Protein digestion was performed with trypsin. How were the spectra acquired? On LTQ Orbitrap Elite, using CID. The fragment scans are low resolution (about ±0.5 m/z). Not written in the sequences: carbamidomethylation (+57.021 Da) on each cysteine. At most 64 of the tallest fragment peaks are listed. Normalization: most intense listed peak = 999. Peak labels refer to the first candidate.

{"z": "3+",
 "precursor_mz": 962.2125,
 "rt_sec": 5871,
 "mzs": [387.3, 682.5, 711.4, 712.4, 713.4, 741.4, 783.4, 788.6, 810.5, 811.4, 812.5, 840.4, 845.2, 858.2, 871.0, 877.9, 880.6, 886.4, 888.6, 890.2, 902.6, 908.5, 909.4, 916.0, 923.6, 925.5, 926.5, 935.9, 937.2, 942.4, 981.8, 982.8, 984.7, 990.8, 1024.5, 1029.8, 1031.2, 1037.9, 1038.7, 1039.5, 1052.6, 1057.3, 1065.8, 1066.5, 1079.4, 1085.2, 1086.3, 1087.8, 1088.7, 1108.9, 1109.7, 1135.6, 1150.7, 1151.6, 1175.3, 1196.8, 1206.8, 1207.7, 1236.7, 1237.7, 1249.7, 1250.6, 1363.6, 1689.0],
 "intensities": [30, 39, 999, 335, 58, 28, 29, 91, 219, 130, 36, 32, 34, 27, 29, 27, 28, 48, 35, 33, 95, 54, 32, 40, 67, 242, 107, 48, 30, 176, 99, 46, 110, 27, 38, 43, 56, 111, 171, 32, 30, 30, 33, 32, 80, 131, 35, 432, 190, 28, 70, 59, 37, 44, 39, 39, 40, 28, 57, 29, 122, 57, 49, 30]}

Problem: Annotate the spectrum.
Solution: 387.3 -> y3; 682.5 -> b6; 711.4 -> y6; 712.4 -> y6+i; 783.4 -> a7; 788.6 -> b14^2; 810.5 -> y7; 845.2 -> b15^2; 888.6 -> b16^2; 923.6 -> y8; 925.5 -> b8; 926.5 -> b8+i; 981.8 -> b18^2; 1037.9 -> y19^2 or b19^2; 1052.6 -> y9; 1087.8 -> b20^2; 1109.7 -> y10; 1135.6 -> b10; 1196.8 -> y11; 1249.7 -> b23^2; 1689.0 -> b15

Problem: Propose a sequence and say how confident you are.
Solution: AIQQQIENPLAQQILSGELVPGK(ac)VIR
Confidence in the match: 99%